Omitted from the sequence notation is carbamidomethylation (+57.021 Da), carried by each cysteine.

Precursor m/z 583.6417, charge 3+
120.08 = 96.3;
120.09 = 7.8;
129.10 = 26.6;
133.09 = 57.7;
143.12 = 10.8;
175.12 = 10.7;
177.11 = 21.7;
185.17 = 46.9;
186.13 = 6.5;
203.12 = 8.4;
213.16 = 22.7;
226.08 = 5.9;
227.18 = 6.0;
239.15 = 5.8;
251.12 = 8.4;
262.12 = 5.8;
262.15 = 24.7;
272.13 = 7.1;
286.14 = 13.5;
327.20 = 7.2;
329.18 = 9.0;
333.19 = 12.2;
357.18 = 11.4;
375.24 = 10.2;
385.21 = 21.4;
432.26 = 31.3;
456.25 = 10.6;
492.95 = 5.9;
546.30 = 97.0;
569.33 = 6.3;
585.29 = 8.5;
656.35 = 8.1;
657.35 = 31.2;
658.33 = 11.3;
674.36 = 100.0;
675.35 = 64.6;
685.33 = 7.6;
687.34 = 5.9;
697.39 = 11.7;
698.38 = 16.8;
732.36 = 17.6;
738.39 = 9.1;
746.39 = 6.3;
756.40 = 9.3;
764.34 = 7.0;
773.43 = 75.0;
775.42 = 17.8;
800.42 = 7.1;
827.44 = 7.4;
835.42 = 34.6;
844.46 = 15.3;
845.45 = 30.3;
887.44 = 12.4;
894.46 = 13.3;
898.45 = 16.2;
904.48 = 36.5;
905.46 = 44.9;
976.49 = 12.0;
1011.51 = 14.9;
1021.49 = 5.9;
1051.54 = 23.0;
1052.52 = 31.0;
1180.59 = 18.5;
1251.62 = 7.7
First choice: IVGDLAQ(+0.98)FMVQNGLSR
Estimated confidence: 0.95
Modifications: deamidation on Q7
Monoisotopic mass: 1747.8927 Da
Share of listed intensity explained: 58%
Backbone bonds with an ion: 13 of 15
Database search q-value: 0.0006
Source protein: Pyruvate carboxylase, mitochondrial (PC, P11498)
Location: 913-928
Taxon: Homo sapiens
Stretches of unproven order: I1-V2, G3-D4
Fragment ions:
- y1, 175.12
- y2, 262.15
- y3, 375.24
- y4, 432.26
- y5, 546.30
- y6, 674.36
- y7, 773.43
- y8, 904.48
- y9, 1051.54
- y10, 1180.59
- y11, 1251.62
- b2, 213.16
- b4, 385.21
- b6, 569.33
- b7, 698.38
- b8, 845.45
- b9, 976.49
- y6-H2O, 656.35
- y6-NH3, 657.35
- y7-NH3, 756.40
- y8-NH3, 887.44
- b8-H2O, 827.44
- a2, 185.17
- VGD internal, 272.13
- GDL internal, 286.14
- GDLA internal, 357.18
- imm. F, 120.08

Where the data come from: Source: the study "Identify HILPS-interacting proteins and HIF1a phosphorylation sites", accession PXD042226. Origin (species): Homo sapiens. Sample conditions: material: RNA pull-down eluate; treatment: bait: biotinylated antisense HILPS RNA (control). The protease here was trypsin. The instrument in this experiment was Q Exactive; ions were fragmented by HCD.